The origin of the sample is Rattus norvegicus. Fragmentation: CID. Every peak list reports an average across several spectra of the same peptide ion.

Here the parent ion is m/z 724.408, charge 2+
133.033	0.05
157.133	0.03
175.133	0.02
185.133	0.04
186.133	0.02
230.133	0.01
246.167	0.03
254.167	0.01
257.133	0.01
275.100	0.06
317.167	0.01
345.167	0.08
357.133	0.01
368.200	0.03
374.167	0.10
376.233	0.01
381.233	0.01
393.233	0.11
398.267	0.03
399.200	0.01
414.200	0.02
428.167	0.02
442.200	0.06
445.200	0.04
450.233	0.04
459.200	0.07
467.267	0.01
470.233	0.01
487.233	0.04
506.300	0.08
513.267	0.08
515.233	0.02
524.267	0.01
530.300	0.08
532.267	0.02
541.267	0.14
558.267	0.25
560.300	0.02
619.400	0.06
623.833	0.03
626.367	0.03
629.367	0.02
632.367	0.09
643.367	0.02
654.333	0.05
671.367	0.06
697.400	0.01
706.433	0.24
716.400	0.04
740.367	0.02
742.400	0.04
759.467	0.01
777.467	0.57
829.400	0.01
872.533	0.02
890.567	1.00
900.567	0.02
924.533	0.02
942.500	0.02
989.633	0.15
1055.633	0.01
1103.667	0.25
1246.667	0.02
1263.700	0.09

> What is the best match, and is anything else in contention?
* ALC(cam)NVIASLIFAR (99%)

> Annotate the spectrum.
y_2 +AR (246.167), y_3 +F (393.233), y_4 +I (506.300), y_5 +L (619.400), y_6 +S (706.433), y_7 +A (777.467), y_8 +I (890.567), y_9 +V (989.633), y_10 +N (1103.667), y_11 +C(cam) (1263.700), y_11^2 (632.367), b_2 +AL (185.133), b_3 +C(cam) (345.167), b_4 +N (459.200), b_5 +V (558.267), b_6 +I (671.367), b_7 +A (742.400), b_8 +S (829.400), b_9 +L (942.500), b_10 +I (1055.633), y_7-H2O (759.467), y_8-H2O (872.533), y_11-NH3 (1246.667), y_11-NH3^2 (623.833), b_5-NH3 (541.267), b_6-NH3 (654.333), b_9-H2O (924.533), a_2 (157.133), a_3 (317.167), a_6 (643.367), int. LC(cam)NV (487.233)

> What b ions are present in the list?
b2, b3, b4, b5, b6, b7, b8, b9 and b10.

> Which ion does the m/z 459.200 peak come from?
Ion b_4 is the peak at m/z 459.200: the first 4 residues (ALCN), charge 1+.

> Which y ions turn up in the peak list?
y2, y3, y4, y5, y6, y7, y8, y9, y10 and y11.

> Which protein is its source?
Cytochrome P450 2D1 (Cyp2d1, P10633), residues 184 to 196 (other genes whose proteins hold it: 1).